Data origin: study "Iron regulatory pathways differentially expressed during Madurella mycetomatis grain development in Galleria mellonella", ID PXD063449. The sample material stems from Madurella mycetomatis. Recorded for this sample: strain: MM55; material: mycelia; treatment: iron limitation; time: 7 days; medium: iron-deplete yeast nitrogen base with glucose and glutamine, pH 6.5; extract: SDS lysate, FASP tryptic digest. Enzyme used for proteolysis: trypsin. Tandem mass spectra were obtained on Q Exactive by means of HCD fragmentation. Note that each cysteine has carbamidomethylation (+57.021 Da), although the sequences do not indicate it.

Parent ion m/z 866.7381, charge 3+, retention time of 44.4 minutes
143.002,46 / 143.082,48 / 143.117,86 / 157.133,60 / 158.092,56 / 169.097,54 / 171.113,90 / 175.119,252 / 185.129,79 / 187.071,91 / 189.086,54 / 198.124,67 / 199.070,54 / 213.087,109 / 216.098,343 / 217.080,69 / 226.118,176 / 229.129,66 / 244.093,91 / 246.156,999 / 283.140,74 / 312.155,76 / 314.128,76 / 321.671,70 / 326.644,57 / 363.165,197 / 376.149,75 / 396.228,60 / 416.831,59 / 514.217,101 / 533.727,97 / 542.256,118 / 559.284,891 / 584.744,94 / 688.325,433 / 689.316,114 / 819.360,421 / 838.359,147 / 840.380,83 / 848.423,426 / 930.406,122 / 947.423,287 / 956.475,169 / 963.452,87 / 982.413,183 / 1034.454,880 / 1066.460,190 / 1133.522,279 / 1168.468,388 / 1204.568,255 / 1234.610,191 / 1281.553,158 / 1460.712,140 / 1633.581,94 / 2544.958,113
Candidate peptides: {"STYKNEDGSEGILAVSQMEPTDAR": 0.99}
Modified residues: none
Calculated monoisotopic mass: 2597.1915 Da
Mass error: +0.4 ppm
Matched intensity: 71%
Cleavages seen: 14 of 23
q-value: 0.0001
Source protein: Aminopeptidase (MMYC01_204192, A0A175W353)
Precursor neutral mass: 2597.192 Da
Residues whose order the peaks leave open: S1-T2, Y3-D7, G8-S9, E10-G11, P20-D22
Fragment ions: 246.156: y2 | 559.284: y5 | 1034.454: y9 | 688.325: y6 | 819.360: y7 | 1168.468: b11 | 216.098: int(SQ) | 947.423: y8 | 1133.522: y10 | 1204.568: y11 | 175.119: y1 | 982.413: b9 | 1281.553: b12 | 838.359: b7 | 930.406: y8-NH3 | 542.256: y5-NH3 | 689.316: b13-NH3++ | 584.744: b11++ | 244.093: int(NE) | 187.071: int(EG) | 171.113: int(GI) | 143.117: int(GI-CO) | 185.129: int(LA) | 217.080: int(SE) | 229.129: y2-NH3 | 157.133: int(LA-CO) | 158.092: y1-NH3 | 199.070: int(SE-H2O) | 189.086: b2